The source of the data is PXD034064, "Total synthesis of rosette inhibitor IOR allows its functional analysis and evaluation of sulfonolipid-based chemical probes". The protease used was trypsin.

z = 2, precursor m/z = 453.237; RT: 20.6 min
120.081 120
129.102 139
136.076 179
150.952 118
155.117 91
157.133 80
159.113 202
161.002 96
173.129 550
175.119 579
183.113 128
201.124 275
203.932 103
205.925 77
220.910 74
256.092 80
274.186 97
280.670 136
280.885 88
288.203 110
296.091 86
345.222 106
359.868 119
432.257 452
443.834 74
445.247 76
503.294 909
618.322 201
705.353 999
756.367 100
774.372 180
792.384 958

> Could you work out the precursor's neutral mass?
Multiplying (m/z − 1.00728) by 2 gives a neutral mass of 904.459 Da.

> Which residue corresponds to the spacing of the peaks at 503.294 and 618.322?
The match is aspartate (D): gap 115.028, residue mass 115.027.

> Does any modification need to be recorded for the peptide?
No, none.

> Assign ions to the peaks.
705.353 -> y7; 792.384 -> y8; 503.294 -> y5; 175.119 -> y1; 173.129 -> a2; 432.257 -> y4; 201.124 -> b2; 618.322 -> y6; 774.372 -> y8-18; 183.113 -> b2-18; 345.222 -> y3; 274.186 -> y2

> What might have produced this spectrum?
LSSDASAVR (confidence 99%)